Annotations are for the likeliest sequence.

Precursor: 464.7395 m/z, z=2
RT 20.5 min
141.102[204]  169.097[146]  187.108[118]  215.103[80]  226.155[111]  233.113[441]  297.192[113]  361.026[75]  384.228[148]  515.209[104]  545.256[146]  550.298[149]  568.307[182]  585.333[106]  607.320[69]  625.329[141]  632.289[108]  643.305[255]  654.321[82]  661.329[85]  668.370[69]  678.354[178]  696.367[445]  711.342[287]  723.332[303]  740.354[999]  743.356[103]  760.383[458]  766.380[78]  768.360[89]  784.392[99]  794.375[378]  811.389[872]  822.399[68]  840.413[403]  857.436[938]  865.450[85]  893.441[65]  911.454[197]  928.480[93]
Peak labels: 857.436 y8; 811.389 b8; 760.383 y7; 696.367 b7; 233.113 y2; 840.413 y8-NH3; 141.102 a2; 568.307 b6; 678.354 b7-H2O; 550.298 b6-H2O; 384.228 b4; 169.097 b2; 545.256 y5; 625.329 int PKSPSQ; 297.192 b3; 226.155 int PK; 632.289 y6; 743.356 y7-NH3; 215.103 y2-H2O; 668.370 a7
Candidate sequences:
- APKSPSQDV (99%)
Modifications: none; Chemical formula: C39H65N11O15; Error: -1.8 ppm; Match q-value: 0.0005; Taxon: Homo sapiens; Measured neutral mass: 927.464 Da; Order not fixed by the main ion series: P5-S6

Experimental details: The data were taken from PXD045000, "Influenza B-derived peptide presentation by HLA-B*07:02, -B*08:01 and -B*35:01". organism=Homo sapiens. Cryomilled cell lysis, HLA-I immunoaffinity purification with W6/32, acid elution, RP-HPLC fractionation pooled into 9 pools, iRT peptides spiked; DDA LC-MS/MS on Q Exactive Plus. Sample conditions: strain: C1R.B*07:02; material: B-lymphoblastoid cells; genotype: transfected with HLA-B*07:02; treatment: uninfected; extract: HLA class I peptides immunopurified with W6/32 antibody; fraction: pool 5. Measurement was carried out with no protease digestion.